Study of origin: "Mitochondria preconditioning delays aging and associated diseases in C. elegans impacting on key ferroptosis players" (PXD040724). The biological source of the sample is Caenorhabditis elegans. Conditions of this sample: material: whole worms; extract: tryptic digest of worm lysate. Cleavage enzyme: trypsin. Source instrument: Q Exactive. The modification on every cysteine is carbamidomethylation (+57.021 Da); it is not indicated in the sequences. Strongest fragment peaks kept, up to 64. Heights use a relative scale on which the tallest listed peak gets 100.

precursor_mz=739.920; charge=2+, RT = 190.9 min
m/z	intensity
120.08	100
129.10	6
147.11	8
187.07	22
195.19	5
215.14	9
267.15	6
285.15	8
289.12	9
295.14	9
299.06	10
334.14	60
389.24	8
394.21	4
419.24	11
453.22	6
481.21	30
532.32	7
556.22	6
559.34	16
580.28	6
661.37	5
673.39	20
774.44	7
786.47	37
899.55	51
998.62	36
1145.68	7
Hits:
  DAFFVIINGILEK - 0.99
Mods: none | Chemical formula: C71H111N15O19 | Cleavages seen: 9 of 12 | Organism: Caenorhabditis elegans | Order not shown by the fragments: D1-A2, G9-I10, L11-E12
Fragment annotation:
120.08	100	imm F
129.10	6	y1-H2O
147.11	8	y1
187.07	22	b2
195.19	5	?
215.14	9	?
267.15	6	int FF-CO
285.15	8	int ING
289.12	9	?
295.14	9	int FF
299.06	10	?
334.14	60	b3
389.24	8	y3
394.21	4	int FFV
419.24	11	?
453.22	6	?
481.21	30	b4
532.32	7	?
556.22	6	?
559.34	16	y5
580.28	6	b5
661.37	5	?
673.39	20	y6
774.44	7	?
786.47	37	y7
899.55	51	y8
998.62	36	y9
1145.68	7	y10